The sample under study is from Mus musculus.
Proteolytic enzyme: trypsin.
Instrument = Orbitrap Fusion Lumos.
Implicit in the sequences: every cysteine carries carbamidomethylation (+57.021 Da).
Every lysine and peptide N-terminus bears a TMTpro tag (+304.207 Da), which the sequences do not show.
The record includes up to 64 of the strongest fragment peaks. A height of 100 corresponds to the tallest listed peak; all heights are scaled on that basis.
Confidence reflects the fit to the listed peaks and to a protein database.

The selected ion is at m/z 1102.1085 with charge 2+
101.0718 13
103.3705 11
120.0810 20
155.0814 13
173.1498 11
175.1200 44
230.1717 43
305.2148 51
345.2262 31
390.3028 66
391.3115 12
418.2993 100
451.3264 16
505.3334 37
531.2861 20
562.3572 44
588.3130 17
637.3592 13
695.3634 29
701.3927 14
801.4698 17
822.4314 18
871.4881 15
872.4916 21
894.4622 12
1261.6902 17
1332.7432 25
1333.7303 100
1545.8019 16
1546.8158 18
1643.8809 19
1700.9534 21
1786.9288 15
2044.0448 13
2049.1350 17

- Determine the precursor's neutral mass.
  The value is 2202.202 Da, the product of (m/z − 1.00728) and 2.

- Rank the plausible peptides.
  LSGPPDASGAVFVLGGEGLR
Reliability: very high
Alternative assignments: none found

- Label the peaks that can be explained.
  120.0810  imm. F
155.0814  int(GP)
175.1200  y1
305.2148  intact tag
345.2262  y3
390.3028  a1
418.2993  b1
505.3334  b2
531.2861  y5
562.3572  b3
588.3130  y6
701.3927  y7
871.4881  b6
1261.6902  y13
1332.7432  y14

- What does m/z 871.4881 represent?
  At m/z 871.4881: b6, corresponding to the first 6 residues (LSGPPD), charge 1+.

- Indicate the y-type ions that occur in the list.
  y1, y3, y5, y6, y7, y13 and y14.